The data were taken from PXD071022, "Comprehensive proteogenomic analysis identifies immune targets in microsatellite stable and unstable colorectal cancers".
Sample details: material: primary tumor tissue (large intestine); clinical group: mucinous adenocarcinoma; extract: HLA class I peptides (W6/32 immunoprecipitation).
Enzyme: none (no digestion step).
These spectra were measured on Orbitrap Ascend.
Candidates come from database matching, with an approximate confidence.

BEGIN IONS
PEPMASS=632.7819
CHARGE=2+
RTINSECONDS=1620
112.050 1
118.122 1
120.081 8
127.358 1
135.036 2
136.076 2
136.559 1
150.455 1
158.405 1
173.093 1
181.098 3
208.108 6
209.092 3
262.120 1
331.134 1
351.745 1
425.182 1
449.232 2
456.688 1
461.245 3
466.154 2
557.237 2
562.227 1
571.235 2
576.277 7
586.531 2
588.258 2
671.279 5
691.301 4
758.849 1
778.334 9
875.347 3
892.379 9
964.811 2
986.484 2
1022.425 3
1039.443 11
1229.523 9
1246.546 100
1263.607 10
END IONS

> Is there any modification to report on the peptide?
No modifications to list.

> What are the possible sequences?
QPFNSDDRNTA
ID confidence: very high
Alternative assignments: none

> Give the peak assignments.
y4	461.25
y5	576.28
y6	691.30
y7	778.33
y8	892.38
y9	1039.44
b10^2	588.26
y2-18	173.09
y8-17	875.35
y9-17	1022.43
b2-18	208.11
b2-17	209.09
b5-17	557.24
b6-18	671.28
imm(F)	120.08

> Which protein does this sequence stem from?
Rho GTPase-activating protein 7 (DLC1, Q96QB1), residues 20 to 30.

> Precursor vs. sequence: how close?
Theory gives m/z 632.7813; the error is then +1.0 ppm.